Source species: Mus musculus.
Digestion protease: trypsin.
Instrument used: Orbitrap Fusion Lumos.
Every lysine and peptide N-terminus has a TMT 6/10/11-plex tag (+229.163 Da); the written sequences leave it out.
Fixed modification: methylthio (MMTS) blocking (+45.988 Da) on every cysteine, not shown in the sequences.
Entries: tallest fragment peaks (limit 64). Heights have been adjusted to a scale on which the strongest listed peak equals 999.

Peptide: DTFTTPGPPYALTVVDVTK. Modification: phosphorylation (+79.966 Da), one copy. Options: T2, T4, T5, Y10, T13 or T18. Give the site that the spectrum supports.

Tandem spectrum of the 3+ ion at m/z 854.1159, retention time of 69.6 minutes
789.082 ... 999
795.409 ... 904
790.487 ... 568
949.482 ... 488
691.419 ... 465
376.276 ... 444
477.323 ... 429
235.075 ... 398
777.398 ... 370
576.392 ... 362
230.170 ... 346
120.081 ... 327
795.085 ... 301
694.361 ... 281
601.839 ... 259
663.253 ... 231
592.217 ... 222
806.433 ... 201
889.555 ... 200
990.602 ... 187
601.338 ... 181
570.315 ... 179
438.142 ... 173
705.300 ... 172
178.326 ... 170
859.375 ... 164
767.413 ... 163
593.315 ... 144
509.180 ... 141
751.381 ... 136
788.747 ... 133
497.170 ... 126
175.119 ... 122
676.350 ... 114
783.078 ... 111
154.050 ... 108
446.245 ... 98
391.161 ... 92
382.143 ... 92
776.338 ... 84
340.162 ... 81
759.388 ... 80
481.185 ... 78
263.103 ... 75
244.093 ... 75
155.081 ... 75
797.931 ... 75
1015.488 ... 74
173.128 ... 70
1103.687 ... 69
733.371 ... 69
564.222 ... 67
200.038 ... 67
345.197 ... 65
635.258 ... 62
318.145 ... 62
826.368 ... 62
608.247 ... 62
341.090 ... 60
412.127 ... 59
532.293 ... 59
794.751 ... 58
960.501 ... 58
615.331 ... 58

The peptide is DTFTTPGPPY[+79.9663]ALTVVDVTK, with the modification on Y10. Judged by y7 at 990.602 and y8 at 1103.687, the fit is to Y10 and not to T13. Putting the modification on Y10 matches b5 at 795.409, y12(2+) at 806.433 and b7 at 949.482; putting it on T5 does not. Placement on Y10 fits b4 at 694.361, b5 at 795.409 and b7 at 949.482; placement on T4 does not.

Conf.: near certain
Fragment assignments: 120.08 immonium F, 155.08 PG internal, 230.17 intact tag, 341.09 PY[+79.9663] internal, 345.20 b1, 376.28 y1, 412.13 PY[+79.9663]A internal, 438.14 PPY[+79.9663] internal, 446.25 b2, 477.32 y2, 509.18 PPY[+79.9663]A internal, 576.39 y3, 592.22 PGPPY[+79.9663] internal, 593.32 b3, 663.25 PGPPY[+79.9663]A internal, 676.35 b4-18, 691.42 y4, 694.36 b4, 767.41 a5, 777.40 b5-18, 790.49 y5, 795.41 b5, 806.43 y12(2+), 889.56 y6, 949.48 b7, 990.60 y7, 1103.69 y8